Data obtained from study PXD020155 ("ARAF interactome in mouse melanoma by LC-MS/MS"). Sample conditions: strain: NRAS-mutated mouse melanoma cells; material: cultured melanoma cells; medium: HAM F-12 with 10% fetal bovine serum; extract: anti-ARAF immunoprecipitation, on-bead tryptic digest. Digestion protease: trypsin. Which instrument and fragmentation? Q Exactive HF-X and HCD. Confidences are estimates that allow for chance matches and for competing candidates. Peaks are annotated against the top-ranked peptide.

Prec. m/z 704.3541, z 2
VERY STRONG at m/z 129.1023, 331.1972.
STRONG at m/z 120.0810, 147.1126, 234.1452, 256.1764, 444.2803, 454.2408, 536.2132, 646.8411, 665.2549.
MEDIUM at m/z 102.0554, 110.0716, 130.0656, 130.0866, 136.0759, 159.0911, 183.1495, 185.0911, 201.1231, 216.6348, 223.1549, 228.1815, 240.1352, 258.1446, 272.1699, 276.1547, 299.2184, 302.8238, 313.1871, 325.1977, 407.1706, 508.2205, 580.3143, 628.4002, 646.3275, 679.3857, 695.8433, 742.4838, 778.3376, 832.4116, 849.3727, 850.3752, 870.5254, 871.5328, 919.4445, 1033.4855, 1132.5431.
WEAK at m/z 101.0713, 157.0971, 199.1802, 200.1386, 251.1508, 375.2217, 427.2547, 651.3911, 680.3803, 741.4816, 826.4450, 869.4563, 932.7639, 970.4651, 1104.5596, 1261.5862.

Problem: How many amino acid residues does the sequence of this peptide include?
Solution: 11 residues long.

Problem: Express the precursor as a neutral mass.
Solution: Multiplying (m/z − 1.00728) by 2 gives a neutral mass of 1406.694 Da.

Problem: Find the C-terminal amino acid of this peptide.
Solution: Lysine, K.

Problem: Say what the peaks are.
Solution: 147.1126 (y1); 276.1547 (y2); 375.2217 (y3); 646.8411 (y10^2+); 646.3275 (b5); 832.4116 (b6); 919.4445 (b7); 1033.4855 (b8); 1132.5431 (b9); 1261.5862 (b10); 129.1023 (y1-H2O); 130.0866 (y1-NH3); 258.1446 (y2-H2O); 1104.5596 (a9); 695.8433 (precursor-NH3^2+); 101.0713 (immonium Q); 102.0554 (immonium E); 120.0810 (immonium F); 159.0911 (immonium W)

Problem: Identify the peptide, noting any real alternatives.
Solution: DVRQFWSNVEK
Estimated confidence: 99%

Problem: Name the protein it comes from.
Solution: Snf2-related CREBBP activator protein (Srcap, A0A087WQ44), residues 201 to 211; number of other genes with the same peptide: 1.

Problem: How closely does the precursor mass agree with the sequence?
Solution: The computed m/z is 704.3544; the error is therefore -0.4 ppm.